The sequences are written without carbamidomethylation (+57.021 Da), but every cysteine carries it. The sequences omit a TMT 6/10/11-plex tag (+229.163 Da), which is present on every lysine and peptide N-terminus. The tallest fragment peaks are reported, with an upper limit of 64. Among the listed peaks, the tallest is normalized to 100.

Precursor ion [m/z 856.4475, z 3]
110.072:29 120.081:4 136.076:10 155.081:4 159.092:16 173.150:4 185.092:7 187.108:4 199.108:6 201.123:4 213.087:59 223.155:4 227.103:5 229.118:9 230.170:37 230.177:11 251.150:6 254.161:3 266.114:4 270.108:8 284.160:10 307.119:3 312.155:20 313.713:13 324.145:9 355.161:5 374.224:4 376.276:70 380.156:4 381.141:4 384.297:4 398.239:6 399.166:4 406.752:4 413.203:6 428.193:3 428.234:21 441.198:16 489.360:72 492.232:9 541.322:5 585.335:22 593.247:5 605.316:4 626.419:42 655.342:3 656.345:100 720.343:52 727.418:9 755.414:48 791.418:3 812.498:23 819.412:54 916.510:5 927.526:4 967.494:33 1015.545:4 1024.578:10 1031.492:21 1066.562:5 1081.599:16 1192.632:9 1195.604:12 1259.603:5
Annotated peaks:
376.276 → y1
489.360 → y2
626.419 → y3
313.713 → y3 2+
812.498 → y4
406.752 → y4 2+
927.526 → y5
1024.578 → y6
1081.599 → y7
492.232 → b2
605.316 → b3
720.343 → b4
819.412 → b5
1031.492 → b7
1259.603 → b9
398.239 → y4-NH3 2+
1192.632 → y8-NH3
428.234 → b2-CH4SO
541.322 → b3-CH4SO
656.345 → b4-CH4SO
755.414 → b5-CH4SO
967.494 → b7-CH4SO
1066.562 → b8-CH4SO
1195.604 → b9-CH4SO
791.418 → a5
155.081 → internal GP
185.092 → internal PD-CO
201.123 → internal DI-CO
213.087 → internal PD
223.155 → internal HL-CO
229.118 → internal DI
251.150 → internal HL
270.108 → internal GPD
312.155 → internal DVP
324.145 → internal WH
399.166 → internal PDW
441.198 → internal PDVE
110.072 → imm H
159.092 → imm W
230.170 → intact tag
Best match: M(+15.99)DIDVPDVEVQGPDWHLK
Match probability: 0.99
Formula: C109[13C]8H181N25[15N]2O35S | Precursor error: +2.5 ppm | Matched intensity: 86% | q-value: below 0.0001 | Protein match: Neuroblast differentiation-associated protein AHNAK (AHNAK, Q09666)

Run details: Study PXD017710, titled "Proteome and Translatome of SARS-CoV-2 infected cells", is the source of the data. In terms of species, the sample is from Homo sapiens. Sample details: run type: fraction series; material: cells; fraction: 4. The proteins had been digested by trypsin. Recorded with HCD fragmentation (instrument: Q Exactive HF).